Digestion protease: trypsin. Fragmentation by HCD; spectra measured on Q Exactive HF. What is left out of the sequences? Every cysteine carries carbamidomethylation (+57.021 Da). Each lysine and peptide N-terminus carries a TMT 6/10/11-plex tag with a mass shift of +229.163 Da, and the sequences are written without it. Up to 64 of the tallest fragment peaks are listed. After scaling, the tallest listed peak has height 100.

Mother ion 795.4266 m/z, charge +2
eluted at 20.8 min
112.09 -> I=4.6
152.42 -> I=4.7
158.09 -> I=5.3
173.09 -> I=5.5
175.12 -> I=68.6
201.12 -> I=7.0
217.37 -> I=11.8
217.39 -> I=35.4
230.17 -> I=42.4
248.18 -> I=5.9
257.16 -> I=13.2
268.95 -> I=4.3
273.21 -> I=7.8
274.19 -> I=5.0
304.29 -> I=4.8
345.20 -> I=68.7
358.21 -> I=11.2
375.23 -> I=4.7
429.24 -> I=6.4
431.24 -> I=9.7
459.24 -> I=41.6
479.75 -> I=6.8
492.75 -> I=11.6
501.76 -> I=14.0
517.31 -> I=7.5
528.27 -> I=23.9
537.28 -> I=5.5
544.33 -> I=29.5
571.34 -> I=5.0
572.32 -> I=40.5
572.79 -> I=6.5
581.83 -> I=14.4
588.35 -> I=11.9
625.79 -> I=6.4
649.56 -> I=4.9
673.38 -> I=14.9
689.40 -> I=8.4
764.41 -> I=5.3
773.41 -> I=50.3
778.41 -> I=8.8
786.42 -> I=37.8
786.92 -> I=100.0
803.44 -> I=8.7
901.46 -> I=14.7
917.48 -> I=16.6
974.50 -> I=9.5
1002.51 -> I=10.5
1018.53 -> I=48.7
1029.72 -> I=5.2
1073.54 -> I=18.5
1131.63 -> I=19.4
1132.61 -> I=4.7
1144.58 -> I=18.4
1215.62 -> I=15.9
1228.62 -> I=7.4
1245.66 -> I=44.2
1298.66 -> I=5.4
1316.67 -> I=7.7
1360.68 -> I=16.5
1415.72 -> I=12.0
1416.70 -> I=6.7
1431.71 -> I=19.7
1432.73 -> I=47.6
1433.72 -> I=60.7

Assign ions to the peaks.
[(175.12, "y_1"), (274.19, "y_2"), (375.23, "y_3"), (517.31, "y_5"), (588.35, "y_6"), (689.40, "y_7"), (803.44, "y_8"), (917.48, "y_9"), (1018.53, "y_10"), (1131.63, "y_11"), (1245.66, "y_12"), (345.20, "b_1"), (459.24, "b_2"), (572.32, "b_3"), (673.38, "b_4"), (901.46, "b_6"), (1002.51, "b_7"), (1073.54, "b_8"), (1144.58, "b_9"), (1215.62, "b_10"), (1316.67, "b_11"), (1415.72, "b_12"), (158.09, "y_1-NH3"), (257.16, "y_2-NH3"), (358.21, "y_3-NH3"), (429.24, "y_4-NH3"), (1228.62, "y_12-NH3"), (1298.66, "b_11-H2O"), (431.24, "a_2"), (544.33, "a_3"), (786.42, "precursor-H2O 2+"), (786.92, "precursor-NH3 2+"), (173.09, "internal TA"), (201.12, "internal TV"), (112.09, "immonium R-NH3"), (230.17, "whole tag")]

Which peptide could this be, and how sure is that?
DNITNNTAAATVR
Match confidence: 0.99

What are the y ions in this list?
y1, y2, y3, y5, y6, y7, y8, y9, y10, y11 and y12.

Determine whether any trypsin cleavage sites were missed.
No, none.

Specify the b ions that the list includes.
b1, b2, b3, b4, b6, b7, b8, b9, b10, b11 and b12.

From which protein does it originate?
Protein MON2 homolog (Mon2, D3ZCG3), residues 158 to 170; it is shared, with other genes numbering 1.